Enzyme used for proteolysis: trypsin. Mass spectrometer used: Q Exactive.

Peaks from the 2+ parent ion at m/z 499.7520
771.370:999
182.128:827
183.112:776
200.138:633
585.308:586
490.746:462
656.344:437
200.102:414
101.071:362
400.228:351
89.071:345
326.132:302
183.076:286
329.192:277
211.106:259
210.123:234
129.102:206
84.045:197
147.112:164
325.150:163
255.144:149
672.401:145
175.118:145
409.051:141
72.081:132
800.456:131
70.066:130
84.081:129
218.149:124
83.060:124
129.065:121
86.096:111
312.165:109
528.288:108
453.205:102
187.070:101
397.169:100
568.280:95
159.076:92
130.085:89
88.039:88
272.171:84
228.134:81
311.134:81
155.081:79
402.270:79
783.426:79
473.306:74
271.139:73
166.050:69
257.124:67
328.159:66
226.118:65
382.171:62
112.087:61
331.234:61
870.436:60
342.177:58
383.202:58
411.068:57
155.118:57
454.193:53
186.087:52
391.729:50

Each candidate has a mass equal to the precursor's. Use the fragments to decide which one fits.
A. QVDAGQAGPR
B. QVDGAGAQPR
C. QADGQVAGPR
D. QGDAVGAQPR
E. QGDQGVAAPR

A, i.e. QVDAGQAGPR. A count of matched b and y ions gives 10 for A, 8 for B, 6 for C, 6 for D and 4 for E.

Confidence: 99%
Peak assignments:
771.370,y8
200.138,a2
585.308,y6
490.746,precursor-H2O²⁺
656.344,y7
101.071,a1
400.228,y4
326.132,b3-NH3
329.192,y3
211.106,b2-NH3
210.123,b2-H2O
84.045,immonium Q-NH3
325.150,b3-H2O
255.144,y2-NH3
175.118,y1
72.081,immonium V
70.066,immonium P
129.065,int AG
312.165,y3-NH3
528.288,y5
453.205,b5-H2O
187.070,int DA
397.169,b4-NH3
568.280,y6-NH3
159.076,int DA-CO
88.039,immonium D
272.171,y2
228.134,b2
155.081,int GP
257.124,int AGQ
226.118,int AGP
112.087,immonium R-NH3
870.436,y9
383.202,y4-NH3
454.193,b5-NH3
186.087,int GQ
Likely also present: AQQAQAALAK (2+, m/z 500.28): y1 147.112, b2 200.102, y2 218.149, b3 328.159, y3 331.234, y4 402.270, y5 473.306, y7 672.401, y8 800.456